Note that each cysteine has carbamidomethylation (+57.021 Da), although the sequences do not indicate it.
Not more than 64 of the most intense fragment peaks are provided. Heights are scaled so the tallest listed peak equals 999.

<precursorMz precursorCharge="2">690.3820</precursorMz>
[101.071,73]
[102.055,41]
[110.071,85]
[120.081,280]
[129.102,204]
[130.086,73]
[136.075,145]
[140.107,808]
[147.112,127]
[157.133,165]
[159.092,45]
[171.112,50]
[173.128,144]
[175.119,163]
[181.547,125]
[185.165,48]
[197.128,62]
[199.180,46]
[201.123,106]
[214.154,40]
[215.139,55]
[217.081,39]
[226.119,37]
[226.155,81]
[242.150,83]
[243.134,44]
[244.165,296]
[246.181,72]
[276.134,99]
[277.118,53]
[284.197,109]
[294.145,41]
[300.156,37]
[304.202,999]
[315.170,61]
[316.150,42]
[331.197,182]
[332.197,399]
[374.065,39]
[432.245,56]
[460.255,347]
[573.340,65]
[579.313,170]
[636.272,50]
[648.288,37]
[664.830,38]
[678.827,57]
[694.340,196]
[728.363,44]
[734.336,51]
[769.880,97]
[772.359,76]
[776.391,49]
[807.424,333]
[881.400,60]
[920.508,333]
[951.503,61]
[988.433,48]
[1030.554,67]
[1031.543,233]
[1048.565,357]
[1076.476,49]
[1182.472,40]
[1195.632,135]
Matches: {"K[Propionyl]FQILDFTSPK": "probable, 90%"}
Modified residues: propionylation on K1; Molecular formula: C66H102N14O18; Share of listed intensity explained: 60%; Bond coverage: 10 of 10; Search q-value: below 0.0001; Precursor neutral mass: 1378.749 Da
Assigned peaks:
304.202 → a2
332.197 → b2
1048.565 → y9
460.255 → b3
807.424 → y7
920.508 → y8
244.165 → y2
120.081 → imm. F
129.102 → y1-H2O
694.340 → y6
331.197 → y3
579.313 → y5
157.133 → a1
1195.632 → y10
147.112 → y1
276.134 → internal-FQ
242.150 → internal-QI
226.155 → y2-H2O
101.071 → imm. Q
130.086 → y1-NH3
1030.554 → y9-H2O
573.340 → b4
315.170 → b2-NH3
432.245 → y4
214.154 → internal-QI-CO

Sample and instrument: The study covers Escherichia coli and Homo sapiens. Sample details: strain: A549; material: cells; treatment: no fixation; dose: 1 mM labeling reagent; time: 30 min labeling; medium: Ham's F-12K with 10% FBS. Proteolysis: trypsin. MS instrument: Orbitrap Eclipse | fragmentation: HCD.